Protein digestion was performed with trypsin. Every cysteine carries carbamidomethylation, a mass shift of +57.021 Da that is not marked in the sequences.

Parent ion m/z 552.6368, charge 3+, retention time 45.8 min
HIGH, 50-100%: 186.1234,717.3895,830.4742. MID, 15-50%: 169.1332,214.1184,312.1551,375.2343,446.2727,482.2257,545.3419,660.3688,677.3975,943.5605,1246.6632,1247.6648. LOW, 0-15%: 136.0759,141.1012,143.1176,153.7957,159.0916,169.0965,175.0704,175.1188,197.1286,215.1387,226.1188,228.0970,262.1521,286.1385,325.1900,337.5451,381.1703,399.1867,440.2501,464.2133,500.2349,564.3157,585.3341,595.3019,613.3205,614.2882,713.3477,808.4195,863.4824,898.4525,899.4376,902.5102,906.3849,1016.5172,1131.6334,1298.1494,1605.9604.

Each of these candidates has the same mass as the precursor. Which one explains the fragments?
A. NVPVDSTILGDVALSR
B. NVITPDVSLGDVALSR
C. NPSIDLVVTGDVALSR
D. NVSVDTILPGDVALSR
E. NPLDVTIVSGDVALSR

Answer A: NVPVDSTILGDVALSR.

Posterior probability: 99%
Fragment assignments: 169.1332 is internal-VP-CO, 175.1188 is y1, 186.1234 is a2, 197.1286 is internal-VP, 214.1184 is b2, 215.1387 is internal-TI, 262.1521 is y2, 286.1385 is internal-LGD, 312.1551 is internal-PVD, 375.2343 is y3, 399.1867 is internal-PVDS, 446.2727 is y4, 500.2349 is internal-PVDST, 545.3419 is y5, 613.3205 is internal-PVDSTI, 660.3688 is y6, 713.3477 is b7, 717.3895 is y7, 808.4195 is b8-H2O, 830.4742 is y8, 943.5605 is y9, 1131.6334 is y11, 1246.6632 is y12, 1247.6648 is y12 13C